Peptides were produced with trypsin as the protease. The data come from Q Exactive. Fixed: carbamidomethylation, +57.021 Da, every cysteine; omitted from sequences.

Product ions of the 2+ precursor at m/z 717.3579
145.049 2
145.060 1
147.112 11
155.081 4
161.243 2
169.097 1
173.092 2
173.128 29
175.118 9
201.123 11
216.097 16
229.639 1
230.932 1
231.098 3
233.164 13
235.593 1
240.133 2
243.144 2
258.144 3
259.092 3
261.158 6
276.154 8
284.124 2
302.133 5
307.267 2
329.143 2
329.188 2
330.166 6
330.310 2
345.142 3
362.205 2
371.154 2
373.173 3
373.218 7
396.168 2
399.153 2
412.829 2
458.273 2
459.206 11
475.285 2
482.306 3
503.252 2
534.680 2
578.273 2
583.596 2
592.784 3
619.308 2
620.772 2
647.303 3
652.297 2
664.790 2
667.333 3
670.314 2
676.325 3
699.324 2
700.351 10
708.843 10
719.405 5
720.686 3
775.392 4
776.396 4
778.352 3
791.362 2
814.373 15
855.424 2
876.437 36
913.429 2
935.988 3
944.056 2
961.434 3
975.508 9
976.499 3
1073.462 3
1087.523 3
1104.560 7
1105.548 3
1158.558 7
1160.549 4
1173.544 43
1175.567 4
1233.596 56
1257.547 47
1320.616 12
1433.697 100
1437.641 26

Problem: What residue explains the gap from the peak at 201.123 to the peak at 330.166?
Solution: Delta = 129.043; match: glutamate (E) (residue mass 129.043).

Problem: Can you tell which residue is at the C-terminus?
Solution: That is lysine (K).

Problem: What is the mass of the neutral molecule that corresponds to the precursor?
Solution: By the relation M = (m/z − 1.00728) × 2, M is 1432.701 Da.

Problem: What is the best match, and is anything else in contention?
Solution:
1) TVEEVTVERN(deam)EK - 95%

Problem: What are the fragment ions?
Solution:
147.11 → y1
173.13 → a2
201.12 → b2
258.14 → y2-H2O
276.15 → y2
330.17 → b3
373.17 → y3-H2O
459.21 → b4
676.33 → y5
708.84 → p-NH3(2+)
775.39 → y6
876.44 → y7
975.51 → y8
1087.52 → y9-NH3
1104.56 → y9
1158.56 → b10
1233.60 → y10

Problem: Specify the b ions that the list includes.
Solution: b2, b3, b4 and b10.

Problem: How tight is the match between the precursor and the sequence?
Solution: -2.3 ppm, based on a calculated m/z of 717.3596.

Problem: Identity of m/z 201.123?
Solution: The peak at m/z 201.123 is the ion b2, which here means the first 2 residues (TV), charge 1+.